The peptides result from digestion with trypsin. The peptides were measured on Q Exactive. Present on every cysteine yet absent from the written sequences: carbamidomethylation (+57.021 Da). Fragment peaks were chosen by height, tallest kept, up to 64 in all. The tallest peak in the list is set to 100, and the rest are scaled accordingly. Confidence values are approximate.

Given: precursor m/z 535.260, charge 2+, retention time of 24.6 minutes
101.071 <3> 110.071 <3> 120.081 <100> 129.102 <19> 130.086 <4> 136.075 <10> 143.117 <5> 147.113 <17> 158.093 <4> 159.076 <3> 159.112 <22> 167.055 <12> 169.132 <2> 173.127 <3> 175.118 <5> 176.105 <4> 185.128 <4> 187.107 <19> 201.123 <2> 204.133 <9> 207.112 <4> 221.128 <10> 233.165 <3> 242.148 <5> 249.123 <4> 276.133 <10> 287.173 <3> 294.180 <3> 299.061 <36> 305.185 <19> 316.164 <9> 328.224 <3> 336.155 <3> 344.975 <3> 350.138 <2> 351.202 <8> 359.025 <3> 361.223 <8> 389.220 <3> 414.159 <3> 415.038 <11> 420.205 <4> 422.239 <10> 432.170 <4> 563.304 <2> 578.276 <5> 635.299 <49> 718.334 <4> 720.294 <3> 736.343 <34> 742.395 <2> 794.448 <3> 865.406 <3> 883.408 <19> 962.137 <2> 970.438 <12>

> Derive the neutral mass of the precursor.
1068.505 Da, found by subtracting 1.00728 from the m/z and multiplying the difference by 2.

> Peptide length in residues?
11 residues long.

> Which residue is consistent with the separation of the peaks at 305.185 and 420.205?
The spacing of 115.020 matches aspartate (D), whose residue mass is 115.027.

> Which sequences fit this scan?
VSFTGGTDTGK
Estimated probability: 0.99
Alternatives: nothing close

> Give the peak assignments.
[(120.081, "immonium F"), (635.299, "y7"), (736.343, "y8"), (159.112, "a2"), (883.408, "y9"), (187.107, "b2"), (129.102, "y1-H2O"), (305.185, "y3"), (147.113, "y1"), (970.438, "y10"), (221.128, "internal FT-CO"), (204.133, "y2"), (316.164, "b3-H2O"), (578.276, "y6"), (130.086, "y1-NH3"), (249.123, "internal FT"), (718.334, "y8-H2O"), (420.205, "y4"), (336.155, "internal SFT"), (159.076, "internal TG"), (865.406, "y9-H2O"), (287.173, "y3-H2O")]

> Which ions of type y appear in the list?
y1, y2, y3, y4, y6, y7, y8, y9 and y10.

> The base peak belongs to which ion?
The peak at m/z 120.081 comes from immonium F, that is, the immonium ion of phenylalanine.